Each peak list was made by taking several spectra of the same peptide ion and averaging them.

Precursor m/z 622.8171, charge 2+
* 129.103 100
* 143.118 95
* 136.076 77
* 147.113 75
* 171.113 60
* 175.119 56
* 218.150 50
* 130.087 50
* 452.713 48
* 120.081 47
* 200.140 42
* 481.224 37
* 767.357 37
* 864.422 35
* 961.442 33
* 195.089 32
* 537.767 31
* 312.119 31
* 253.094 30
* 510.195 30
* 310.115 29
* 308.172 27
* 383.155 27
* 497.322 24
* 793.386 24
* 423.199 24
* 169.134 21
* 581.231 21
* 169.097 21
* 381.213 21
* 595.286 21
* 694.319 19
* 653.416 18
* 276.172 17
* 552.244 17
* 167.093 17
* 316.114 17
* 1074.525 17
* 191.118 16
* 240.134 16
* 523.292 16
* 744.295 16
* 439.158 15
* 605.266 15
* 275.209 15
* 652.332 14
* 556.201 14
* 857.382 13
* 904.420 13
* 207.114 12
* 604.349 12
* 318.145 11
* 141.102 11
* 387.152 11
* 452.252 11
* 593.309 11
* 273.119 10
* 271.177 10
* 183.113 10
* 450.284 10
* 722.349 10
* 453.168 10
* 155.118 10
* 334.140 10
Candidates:
* AVLGHDEAAYAK - very high, 99%
Modified residues: none
Calculated mass: 1243.6197 Da
Matched intensity: 66%
Backbone bonds with an ion: 10 of 11
What each peak is: y1-H2O = 129.103, y1-NH3 = 130.087, Imm-Y = 136.076, a2 = 143.118, y1 = 147.113, int. GH-CO = 167.093, b2 = 171.113, int. GH = 195.089, y2-H2O = 200.140, y2 = 218.150, int. HD = 253.094, int. LGH = 308.172, int. GHD = 310.115, int. DEA = 316.114, y3 = 381.213, int. DEAA = 387.152, int. LGHD = 423.199, int. GHDE = 439.158, y4 = 452.252, y8^2+ = 452.713, int. HDEA = 453.168, y9^2+ = 481.224, y5 = 523.292, y10^2+ = 537.767, b6 = 593.309, y6 = 652.332, b7 = 722.349, y7 = 767.357, b8 = 793.386, b9 = 864.422, y8 = 904.420, y9 = 961.442, y10 = 1074.525

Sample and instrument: organism=Escherichia coli. How were the ions fragmented? By HCD.